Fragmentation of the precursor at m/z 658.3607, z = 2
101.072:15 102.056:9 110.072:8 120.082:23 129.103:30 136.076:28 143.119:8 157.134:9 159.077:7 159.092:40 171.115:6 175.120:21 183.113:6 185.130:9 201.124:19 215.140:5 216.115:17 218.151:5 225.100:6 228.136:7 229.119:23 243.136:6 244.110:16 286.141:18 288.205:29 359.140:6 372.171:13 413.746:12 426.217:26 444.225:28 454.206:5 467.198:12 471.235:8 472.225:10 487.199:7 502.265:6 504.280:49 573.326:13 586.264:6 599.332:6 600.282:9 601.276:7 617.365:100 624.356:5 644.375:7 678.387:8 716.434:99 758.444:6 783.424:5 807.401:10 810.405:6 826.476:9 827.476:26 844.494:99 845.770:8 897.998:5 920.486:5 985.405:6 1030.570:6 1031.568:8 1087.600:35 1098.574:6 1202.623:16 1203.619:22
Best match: LDGWQVLSEIR
Match probability: 0.99
Molecular formula: C59H94N16O18; Calculated monoisotopic mass: 1314.6932 Da; Error: +10.4 ppm; Backbone bonds with an ion: 9 of 10; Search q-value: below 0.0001; From protein: DNA-binding response regulator (C3Y92_05900, A0A4P6HI26); Protein positions: 72-82; Residues whose order the peaks leave open: S8-E9
Fragment annotation: 617.365 [y5] | 844.494 [y7] | 716.434 [y6] | 504.280 [y4] | 159.092 [imm(W)] | 1087.600 [y9] | 288.205 [y2] | 444.225 [a4] | 229.119 [b2] | 1203.619 [y10 isotope] | 175.120 [y1] | 201.124 [a2] | 286.141 [b3] | 216.115 [int GW-CO] | 244.110 [int GW] | 1202.623 [y10] | 101.072 [imm(Q)] | 372.171 [int GWQ] | 413.746 [y7-H2O^2+] | 472.225 [b4] | 826.476 [y7-H2O] | 102.056 [imm(E)] | 600.282 [b5] | 471.235 [int GWQV] | 487.199 [int DGWQ] | 228.136 [int QV] | 243.136 [int EI] | 1030.570 [y8] | 454.206 [b4-H2O] | 215.140 [int EI-CO]

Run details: Sample conditions: material: cells; genotype: wild type; treatment: electron donor: methanol; dose: 20 mM; medium: sulfate basal medium with cobalt and vitamin B12; time: mid-exponential phase. Proteins were digested with trypsin. The spectra come from Orbitrap Exploris 480, and fragmentation was by HCD.